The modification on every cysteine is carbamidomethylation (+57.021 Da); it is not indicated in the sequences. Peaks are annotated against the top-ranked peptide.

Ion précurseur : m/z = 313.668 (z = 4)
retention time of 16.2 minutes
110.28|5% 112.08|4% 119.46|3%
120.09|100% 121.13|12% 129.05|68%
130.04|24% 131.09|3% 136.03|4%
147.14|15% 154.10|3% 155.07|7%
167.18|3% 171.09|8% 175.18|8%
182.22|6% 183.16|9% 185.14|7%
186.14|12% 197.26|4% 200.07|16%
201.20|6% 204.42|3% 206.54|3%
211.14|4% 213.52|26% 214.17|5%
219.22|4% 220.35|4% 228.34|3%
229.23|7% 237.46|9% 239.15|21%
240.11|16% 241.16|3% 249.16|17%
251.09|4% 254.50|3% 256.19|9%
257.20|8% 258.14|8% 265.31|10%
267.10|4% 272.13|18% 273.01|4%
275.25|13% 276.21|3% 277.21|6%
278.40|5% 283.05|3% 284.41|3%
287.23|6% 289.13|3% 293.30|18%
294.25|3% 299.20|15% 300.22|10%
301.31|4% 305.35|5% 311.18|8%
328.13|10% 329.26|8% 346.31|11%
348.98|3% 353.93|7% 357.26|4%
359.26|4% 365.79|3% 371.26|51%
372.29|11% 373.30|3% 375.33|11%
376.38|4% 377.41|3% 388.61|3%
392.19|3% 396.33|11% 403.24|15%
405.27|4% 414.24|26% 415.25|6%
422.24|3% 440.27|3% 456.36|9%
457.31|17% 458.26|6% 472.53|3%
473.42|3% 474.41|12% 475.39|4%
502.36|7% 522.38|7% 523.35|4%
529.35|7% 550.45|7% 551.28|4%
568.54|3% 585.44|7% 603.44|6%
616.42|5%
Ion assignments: 147.14 -> y(1); 275.25 -> y(2); 346.31 -> y(3); 474.41 -> y(4); 603.44 -> y(5); 256.19 -> b(2); 371.26 -> b(3); 186.14 -> b(3)(2+); 502.36 -> b(4); 456.36 -> y(4)-H2O; 457.31 -> y(4)-NH3; 239.15 -> b(2)-NH3; 129.05 -> y(1)-H2O or b(2)(2+); 120.09 -> immonium F; 372.29 -> b(3)+i; 458.26 -> y(4)-NH3+i; 475.39 -> y(4)+i
Suggested sequence: VRDMFEQAKK
Confidence: 0.99
Modifications: none
Explained intensity: 39%
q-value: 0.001
From protein: ATP-dependent zinc metalloprotease FtsH (ftsH, A0A1S1P8X0)
Residues: 237-246
Organism: Methylorubrum extorquens
Precursor neutral mass: 1250.643 Da
Residues the ladder does not order: V1-R2

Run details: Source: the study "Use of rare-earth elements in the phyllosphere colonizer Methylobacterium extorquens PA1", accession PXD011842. This one is from Methylorubrum extorquens PA1. The sample: strain: PA1; material: bacterial cells. The proteins had been digested by trypsin. Instrument: Orbitrap Fusion; fragmentation: HCD. MS2 resolution: low (0.5 m/z tolerance).